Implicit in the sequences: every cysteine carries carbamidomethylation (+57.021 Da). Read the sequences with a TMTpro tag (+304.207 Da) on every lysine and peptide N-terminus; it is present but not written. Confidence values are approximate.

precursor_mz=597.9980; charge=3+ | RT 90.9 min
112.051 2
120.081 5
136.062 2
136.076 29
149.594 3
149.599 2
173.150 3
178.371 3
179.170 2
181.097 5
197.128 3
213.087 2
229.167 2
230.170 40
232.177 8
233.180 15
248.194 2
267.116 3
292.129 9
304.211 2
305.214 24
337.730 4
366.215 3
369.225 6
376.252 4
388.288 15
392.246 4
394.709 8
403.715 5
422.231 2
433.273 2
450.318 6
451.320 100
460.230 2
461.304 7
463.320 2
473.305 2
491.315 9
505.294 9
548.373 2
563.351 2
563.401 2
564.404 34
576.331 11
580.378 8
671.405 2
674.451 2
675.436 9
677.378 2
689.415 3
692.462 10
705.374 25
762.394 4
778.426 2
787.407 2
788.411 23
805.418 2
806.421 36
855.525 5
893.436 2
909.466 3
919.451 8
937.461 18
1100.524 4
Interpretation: AEAETMYQIK, very high, 99%
Theoretical neutral mass: 1790.9734 Da
Error: -0.7 ppm
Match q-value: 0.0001
Source protein: Keratin, type II cytoskeletal 8 (Krt8, P11679)
Residues: 282-291
Precursor neutral mass: 1790.972 Da
Order taken from the database: none
Fragment matches: {"136.076": "imm Y", "292.129": "int(YQ)", "305.214": "cleaved tag", "376.252": "b1", "451.320": "y1", "505.294": "b2", "564.404": "y2", "576.331": "b3", "674.451": "y3-H2O", "675.436": "y3-NH3", "677.378": "a4", "692.462": "y3", "705.374": "b4", "778.426": "a5", "788.411": "b5-H2O", "806.421": "b5", "855.525": "y4", "909.466": "a6", "919.451": "b6-H2O", "937.461": "b6", "1100.524": "b7"}

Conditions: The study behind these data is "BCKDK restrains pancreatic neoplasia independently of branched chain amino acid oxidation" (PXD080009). The sample comes from Mus musculus. Sample details: material: pancreas tissue; extract: phosphopeptide enrichment (Fe-NTA). Enzyme: trypsin. The fragmentation method was HCD, and the measurements were made on Orbitrap Fusion Lumos.